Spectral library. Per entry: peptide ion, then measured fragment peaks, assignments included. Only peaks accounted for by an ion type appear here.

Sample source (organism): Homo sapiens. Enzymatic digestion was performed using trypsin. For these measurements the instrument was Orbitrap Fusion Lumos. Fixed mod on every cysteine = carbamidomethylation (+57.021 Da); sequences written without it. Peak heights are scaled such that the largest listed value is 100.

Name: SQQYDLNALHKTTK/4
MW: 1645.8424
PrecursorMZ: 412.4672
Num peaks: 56
101.071 25 imm Q
110.071 37 imm H
129.102 50 y1-H2O
130.086 22 y1-NH3
136.076 100 imm Y
147.113 27 y1
157.132 11 int. AL-CO
158.092 26 int. NA-CO
185.128 5 int. AL
186.087 20 int. NA
198.087 5 b2-H2O
199.070 10 b2-NH3
201.123 19 int. DL-CO
216.098 79 b2
228.133 16 int. LN
229.116 5 int. DL
230.150 6 y2-H2O
248.161 15 y2
251.149 13 int. LH
264.133 9 int. QY-CO
266.161 20 int. HK
279.096 7 int. YD
292.129 10 int. QY
298.680 15 y5-H2O 2+
299.172 19 y5-NH3 2+
307.685 35 y5 2+
322.186 9 int. ALH
327.130 20 b3-NH3
343.160 5 int. DLN
344.156 60 b3
349.208 24 y3
358.692 18 y12 4+
364.227 21 y6 2+
390.738 8 y7-H2O 2+
399.745 44 y7 2+
407.155 33 int. QYD
436.228 5 int. NALH
447.759 11 y8-H2O 2+
448.254 38 y8-NH3 2+
456.767 60 y8 2+
459.292 8 y4-H2O
477.304 21 y4
479.221 7 a4
490.192 9 b4-NH3
504.795 11 y9-NH3 2+
507.222 16 b4
513.311 26 y9 2+
562.309 11 y10-NH3 2+
570.822 9 y10 2+
571.323 10 y10 2+ isotope
596.348 9 y5-H2O
605.223 11 b5-NH3
614.361 58 y5
622.245 23 b5
727.441 22 y6
798.477 15 y7
Confidence: 99%